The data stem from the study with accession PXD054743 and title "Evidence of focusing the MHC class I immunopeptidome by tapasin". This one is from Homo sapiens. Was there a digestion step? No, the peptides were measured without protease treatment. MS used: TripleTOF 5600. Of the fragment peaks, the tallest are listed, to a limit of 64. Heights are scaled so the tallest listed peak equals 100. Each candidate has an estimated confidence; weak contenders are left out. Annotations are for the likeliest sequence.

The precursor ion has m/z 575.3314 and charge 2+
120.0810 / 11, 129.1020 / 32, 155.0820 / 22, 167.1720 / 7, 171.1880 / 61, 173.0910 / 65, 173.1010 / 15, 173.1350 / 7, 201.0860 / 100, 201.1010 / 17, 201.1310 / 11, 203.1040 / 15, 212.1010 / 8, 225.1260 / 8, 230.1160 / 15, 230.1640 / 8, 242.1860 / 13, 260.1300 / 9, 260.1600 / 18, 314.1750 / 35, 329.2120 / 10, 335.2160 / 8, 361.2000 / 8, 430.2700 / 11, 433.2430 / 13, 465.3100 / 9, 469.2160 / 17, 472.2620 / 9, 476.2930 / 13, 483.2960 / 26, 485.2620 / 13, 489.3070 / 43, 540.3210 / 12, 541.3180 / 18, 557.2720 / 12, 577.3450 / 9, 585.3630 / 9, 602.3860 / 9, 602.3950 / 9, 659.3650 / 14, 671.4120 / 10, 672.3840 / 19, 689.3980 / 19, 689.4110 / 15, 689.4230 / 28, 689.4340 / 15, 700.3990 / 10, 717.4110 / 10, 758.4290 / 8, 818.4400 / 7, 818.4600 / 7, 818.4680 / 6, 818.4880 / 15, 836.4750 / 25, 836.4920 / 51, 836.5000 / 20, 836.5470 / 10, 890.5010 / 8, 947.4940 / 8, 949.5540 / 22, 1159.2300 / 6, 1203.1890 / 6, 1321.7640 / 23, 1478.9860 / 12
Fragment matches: y2+ = 260.16, y4+ = 489.31, y5+ = 602.39, y6+ = 689.42, y7+ = 836.49, y8+ = 949.55, b2+ = 201.09, b3+ = 314.18, b8+ = 890.50, y5-NH3+ = 585.36, y6-H2O+ = 671.41, y6-NH3+ = 672.38, y7-H2O+ = 818.47, a2+ = 173.09, int SLKT = 430.27, immonium F = 120.08
Matches: {"AEIFSLKTQL": 0.99}
Modifications: none | Elemental formula: C53H88N12O16 | Precursor mass error: +3.6 ppm | Share of listed intensity explained: 40% | Observed mass: 1148.648 Da | Order not shown by the fragments: A1-E2, K7-T8, Q9-L10